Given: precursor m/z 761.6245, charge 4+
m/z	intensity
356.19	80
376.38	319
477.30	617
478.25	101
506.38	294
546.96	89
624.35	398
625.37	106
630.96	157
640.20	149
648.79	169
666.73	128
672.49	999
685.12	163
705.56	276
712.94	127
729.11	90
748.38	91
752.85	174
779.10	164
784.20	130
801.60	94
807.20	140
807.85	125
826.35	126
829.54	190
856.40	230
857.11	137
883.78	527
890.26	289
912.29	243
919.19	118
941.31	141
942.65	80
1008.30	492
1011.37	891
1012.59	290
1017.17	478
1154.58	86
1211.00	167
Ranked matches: {"(+42.01)-AHS(+79.97)PVAVQVPGMQNNIADPEELFTK(+229.16)": "confident"}
Chemical formula: C128[13C]4H209N33[15N]O44PS
Theoretical neutral mass: 3042.4725 Da
Mass error: -1.2 ppm
Matched intensity: 51%
Backbone bonds with an ion: 12 of 24
Source protein: Serine/threonine-protein kinase 26 (STK26, Q9P289)
Species: Homo sapiens
Observed mass: 3042.469 Da
Residues the ladder does not order: A1-A6, P10-M12, N14-I16, P19-L22
Interpreted peaks: 376.38 is y1, 477.30 is y2, 478.25 is y2 13C, 506.38 is b9(2+), 546.96 is y7(2+), 624.35 is y3, 625.37 is y3 13C, 648.79 is b12(2+), 685.12 is b6, 712.94 is b13(2+), 784.20 is b7, 883.78 is b16(2+), 912.29 is b8, 919.19 is b17(2+), 1011.37 is b9, 1017.17 is y16(2+), 1211.00 is b22(2+)

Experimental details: The sample comes from Homo sapiens. Sample details: strain: HEK293T; material: cells; extract: phosphopeptide enrichment (Fe-NTA); fraction: 6. Enzyme: trypsin. The mass spectrometer used was Orbitrap Fusion Lumos, with CID as the fragmentation method. The fragment scans are low resolution (about ±0.5 m/z).